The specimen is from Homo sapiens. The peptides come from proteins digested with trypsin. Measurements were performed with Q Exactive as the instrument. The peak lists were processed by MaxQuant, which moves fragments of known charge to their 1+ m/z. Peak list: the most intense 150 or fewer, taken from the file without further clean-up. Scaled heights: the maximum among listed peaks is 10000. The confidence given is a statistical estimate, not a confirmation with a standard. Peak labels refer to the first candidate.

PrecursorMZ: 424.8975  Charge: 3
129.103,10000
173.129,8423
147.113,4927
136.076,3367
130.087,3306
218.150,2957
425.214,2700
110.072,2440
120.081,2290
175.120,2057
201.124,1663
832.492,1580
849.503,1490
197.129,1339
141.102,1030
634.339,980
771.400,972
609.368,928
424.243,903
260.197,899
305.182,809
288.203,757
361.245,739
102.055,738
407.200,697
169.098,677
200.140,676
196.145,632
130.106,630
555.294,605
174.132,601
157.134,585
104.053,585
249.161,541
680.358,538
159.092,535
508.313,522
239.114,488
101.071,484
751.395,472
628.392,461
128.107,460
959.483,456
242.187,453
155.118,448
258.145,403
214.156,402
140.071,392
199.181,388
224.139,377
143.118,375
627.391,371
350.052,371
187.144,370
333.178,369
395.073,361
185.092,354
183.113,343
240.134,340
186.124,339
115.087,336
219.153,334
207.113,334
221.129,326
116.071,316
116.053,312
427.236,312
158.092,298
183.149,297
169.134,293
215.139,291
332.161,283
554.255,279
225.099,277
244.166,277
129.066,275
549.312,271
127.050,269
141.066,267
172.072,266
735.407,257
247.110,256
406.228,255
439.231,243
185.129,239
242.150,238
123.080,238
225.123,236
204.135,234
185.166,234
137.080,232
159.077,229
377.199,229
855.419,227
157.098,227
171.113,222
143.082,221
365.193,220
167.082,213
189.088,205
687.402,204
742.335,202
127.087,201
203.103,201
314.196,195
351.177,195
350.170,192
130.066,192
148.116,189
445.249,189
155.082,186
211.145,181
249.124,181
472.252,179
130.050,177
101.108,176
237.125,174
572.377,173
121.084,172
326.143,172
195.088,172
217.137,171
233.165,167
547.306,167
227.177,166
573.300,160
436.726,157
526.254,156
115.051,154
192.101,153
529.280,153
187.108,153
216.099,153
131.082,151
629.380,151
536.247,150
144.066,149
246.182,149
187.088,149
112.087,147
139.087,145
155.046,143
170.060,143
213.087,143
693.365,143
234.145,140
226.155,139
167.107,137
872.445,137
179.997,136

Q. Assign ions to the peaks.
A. 147.113: y1; 218.150: y2; 333.178: y3; 547.306: y5; 634.339: y6; 771.400: y7; 872.445: y8; 436.726: y8++; 959.483: y9; 201.124: b2; 129.103: y1-H2O; 130.087: y1-NH3; 200.140: y2-H2O; 377.199: y7-H2O++; 855.419: y8-NH3; 183.113: b2-H2O; 173.129: a2; 439.231: ISTH internal; 101.108: imm K; 110.072: imm H; 148.116: y1 13C; 174.132: a2 13C; 219.153: y2 13C

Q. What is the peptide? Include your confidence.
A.
1. SLISTHSTIDAK (confidence 0.99)

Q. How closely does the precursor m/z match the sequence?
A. The calculated m/z equals 424.8980; accordingly, the error equals -1.1 ppm.

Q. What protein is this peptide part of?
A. Ribosome biogenesis protein BMS1 homolog (BMS1, Q14692), residues 375 to 386.

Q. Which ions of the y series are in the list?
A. y1, y2, y3, y5, y6, y7, y8 and y9.